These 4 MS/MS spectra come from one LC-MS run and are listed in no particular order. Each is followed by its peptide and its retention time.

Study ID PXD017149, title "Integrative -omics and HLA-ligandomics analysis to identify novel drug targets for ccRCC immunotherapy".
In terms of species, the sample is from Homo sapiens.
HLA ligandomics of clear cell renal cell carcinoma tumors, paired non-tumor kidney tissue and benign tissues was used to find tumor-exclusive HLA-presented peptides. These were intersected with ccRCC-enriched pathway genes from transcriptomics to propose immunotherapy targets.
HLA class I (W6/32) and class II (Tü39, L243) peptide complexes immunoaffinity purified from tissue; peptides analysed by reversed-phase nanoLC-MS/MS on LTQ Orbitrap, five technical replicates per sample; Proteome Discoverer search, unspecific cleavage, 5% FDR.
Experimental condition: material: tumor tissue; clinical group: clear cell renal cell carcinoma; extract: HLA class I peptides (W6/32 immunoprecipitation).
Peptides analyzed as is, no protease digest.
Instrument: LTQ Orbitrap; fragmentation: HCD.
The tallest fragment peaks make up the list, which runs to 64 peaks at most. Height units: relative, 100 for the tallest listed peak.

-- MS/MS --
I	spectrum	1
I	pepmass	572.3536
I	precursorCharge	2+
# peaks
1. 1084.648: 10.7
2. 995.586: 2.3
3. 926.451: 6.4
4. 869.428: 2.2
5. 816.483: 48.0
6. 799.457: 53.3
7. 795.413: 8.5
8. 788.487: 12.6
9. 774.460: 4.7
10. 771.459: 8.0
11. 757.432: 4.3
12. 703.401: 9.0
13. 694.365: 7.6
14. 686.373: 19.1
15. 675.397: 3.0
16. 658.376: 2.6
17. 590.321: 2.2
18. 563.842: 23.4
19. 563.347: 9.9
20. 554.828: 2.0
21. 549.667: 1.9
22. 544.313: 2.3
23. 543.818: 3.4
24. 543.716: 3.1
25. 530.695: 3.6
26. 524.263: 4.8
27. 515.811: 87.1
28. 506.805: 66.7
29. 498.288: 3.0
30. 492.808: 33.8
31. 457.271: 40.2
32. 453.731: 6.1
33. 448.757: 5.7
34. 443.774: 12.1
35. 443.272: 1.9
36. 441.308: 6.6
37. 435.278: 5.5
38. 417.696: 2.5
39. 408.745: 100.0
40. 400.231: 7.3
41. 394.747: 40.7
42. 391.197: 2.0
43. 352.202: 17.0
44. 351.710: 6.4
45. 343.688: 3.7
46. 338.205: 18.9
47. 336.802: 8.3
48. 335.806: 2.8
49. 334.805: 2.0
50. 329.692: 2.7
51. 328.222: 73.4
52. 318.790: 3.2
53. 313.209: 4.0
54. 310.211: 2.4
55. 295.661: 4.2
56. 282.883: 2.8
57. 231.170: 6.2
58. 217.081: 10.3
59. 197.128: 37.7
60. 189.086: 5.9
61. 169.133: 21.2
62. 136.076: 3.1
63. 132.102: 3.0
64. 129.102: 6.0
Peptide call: RRYNIIPVL (firm, 99%)
Fragment annotation: 132.102 = y1 +L, 231.170 = y2 +V, 328.222 = y3 +P, 441.308 = y4 +I, 313.209 = b2 +RR, 295.661 = b4++ +YN, 703.401 = b5 +I, 352.202 = b5++, 816.483 = b6 +I, 408.745 = b6++, 457.271 = b7++ +P, 506.805 = b8++ +V, 310.211 = y3-H2O, 686.373 = b5-NH3, 343.688 = b5-NH3++, 799.457 = b6-NH3, 400.231 = b6-NH3++, 448.757 = b7-NH3++, 995.586 = b8-NH3, 498.288 = b8-NH3++, 788.487 = a6, 563.347 = prec-H2O++, 563.842 = prec-NH3++, 169.133 = internal PV-CO, 197.128 = internal PV, 391.197 = internal YNI, 136.076 = imm Y
Elution time: 55.0 minutes

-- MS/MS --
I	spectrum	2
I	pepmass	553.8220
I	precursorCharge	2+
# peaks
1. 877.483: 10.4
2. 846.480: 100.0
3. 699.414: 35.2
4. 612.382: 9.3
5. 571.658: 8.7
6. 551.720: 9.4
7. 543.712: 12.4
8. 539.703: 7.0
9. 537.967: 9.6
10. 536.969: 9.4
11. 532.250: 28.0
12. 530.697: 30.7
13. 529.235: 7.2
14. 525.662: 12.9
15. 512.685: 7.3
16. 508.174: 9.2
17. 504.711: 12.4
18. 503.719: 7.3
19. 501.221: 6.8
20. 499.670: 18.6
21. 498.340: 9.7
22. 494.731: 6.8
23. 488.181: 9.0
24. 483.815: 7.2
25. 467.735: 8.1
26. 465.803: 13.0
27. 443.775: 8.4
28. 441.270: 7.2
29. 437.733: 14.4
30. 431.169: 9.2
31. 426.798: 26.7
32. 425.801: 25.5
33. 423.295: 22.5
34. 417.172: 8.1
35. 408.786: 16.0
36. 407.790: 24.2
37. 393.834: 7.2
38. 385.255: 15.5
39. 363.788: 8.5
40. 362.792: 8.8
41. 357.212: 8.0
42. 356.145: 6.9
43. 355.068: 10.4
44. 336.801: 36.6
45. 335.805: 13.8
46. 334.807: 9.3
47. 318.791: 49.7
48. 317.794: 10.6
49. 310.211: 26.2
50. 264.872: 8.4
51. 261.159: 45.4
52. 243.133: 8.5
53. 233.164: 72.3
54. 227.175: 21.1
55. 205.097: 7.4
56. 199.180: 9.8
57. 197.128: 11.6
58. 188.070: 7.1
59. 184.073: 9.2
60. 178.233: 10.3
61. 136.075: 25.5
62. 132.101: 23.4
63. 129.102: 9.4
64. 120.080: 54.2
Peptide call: FLFSNLPRL (firm, 98%)
Fragment annotation: 132.101 = y1 +L, 385.255 = y3 +PR, 498.340 = y4 +L, 612.382 = y5 +N, 699.414 = y6 +S, 846.480 = y7 +F, 261.159 = b2 +FL, 233.164 = a2, 120.080 = imm F
Elution time: 76.8 minutes

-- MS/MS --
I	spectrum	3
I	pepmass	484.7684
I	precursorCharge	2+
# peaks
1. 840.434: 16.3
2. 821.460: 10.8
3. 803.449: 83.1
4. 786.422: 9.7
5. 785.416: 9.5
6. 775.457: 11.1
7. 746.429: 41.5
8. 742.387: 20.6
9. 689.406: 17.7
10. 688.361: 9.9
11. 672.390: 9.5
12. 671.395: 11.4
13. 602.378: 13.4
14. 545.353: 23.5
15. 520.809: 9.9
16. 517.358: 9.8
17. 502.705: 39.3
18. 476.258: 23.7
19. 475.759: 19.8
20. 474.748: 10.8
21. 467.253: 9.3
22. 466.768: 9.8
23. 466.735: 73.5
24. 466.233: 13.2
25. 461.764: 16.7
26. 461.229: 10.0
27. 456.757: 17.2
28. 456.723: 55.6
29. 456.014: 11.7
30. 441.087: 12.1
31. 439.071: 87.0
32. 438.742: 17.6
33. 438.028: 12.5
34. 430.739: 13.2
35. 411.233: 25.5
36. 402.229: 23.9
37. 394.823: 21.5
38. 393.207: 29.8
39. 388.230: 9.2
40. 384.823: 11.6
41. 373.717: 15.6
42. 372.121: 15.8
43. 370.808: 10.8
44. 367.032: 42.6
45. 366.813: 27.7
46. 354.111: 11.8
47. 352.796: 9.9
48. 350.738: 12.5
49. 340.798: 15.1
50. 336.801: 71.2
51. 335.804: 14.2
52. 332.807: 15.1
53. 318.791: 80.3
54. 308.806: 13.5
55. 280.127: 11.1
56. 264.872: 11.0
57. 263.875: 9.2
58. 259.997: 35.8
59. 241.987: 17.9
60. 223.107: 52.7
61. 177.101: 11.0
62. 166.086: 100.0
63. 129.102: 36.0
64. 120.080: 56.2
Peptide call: KRFLGSGGF (firm, 99%)
Fragment annotation: 166.086 = y1 +F, 223.107 = y2 +G, 280.127 = y3 +G, 840.434 = y8, 545.353 = b4, 602.378 = b5 +G, 689.406 = b6 +S, 746.429 = b7 +G, 373.717 = b7++, 803.449 = b8 +G, 402.229 = b8++, 671.395 = b6-H2O, 786.422 = b8-NH3, 517.358 = a4, 775.457 = a8, 475.759 = prec-H2O++, 476.258 = prec-NH3++, 120.080 = imm F
Elution time: 33.9 minutes

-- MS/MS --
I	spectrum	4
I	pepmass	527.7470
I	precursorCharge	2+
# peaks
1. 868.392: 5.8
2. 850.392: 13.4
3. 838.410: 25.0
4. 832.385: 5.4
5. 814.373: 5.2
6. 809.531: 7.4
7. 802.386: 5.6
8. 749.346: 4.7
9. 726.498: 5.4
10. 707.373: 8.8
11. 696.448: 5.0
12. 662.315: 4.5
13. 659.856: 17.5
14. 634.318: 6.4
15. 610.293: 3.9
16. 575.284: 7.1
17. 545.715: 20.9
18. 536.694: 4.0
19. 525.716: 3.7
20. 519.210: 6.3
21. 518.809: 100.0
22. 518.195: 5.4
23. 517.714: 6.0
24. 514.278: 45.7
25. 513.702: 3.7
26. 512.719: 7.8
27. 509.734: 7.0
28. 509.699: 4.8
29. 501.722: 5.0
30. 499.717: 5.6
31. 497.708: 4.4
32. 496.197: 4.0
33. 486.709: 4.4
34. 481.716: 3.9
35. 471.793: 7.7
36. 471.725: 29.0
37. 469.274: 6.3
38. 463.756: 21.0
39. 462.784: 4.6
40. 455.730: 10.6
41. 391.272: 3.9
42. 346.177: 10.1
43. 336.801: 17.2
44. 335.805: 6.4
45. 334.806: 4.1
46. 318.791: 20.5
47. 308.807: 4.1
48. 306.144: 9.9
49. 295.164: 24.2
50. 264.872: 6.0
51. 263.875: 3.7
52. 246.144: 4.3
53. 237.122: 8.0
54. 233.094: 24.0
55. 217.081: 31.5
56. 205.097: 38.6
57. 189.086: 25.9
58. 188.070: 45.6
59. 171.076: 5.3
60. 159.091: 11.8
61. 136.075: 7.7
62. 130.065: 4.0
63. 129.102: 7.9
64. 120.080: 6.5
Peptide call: SEMKVSSTW (firm, 99%)
Fragment annotation: 205.097 = y1 +W, 306.144 = y2 +T, 707.373 = y6, 838.410 = y7 +M, 217.081 = b2 +SE, 575.284 = b5 +MKV, 662.315 = b6 +S, 749.346 = b7 +S, 850.392 = b8 +T, 832.385 = b8-H2O, 189.086 = a2, 634.318 = a6, 159.091 = imm W
Elution time: 39.2 minutes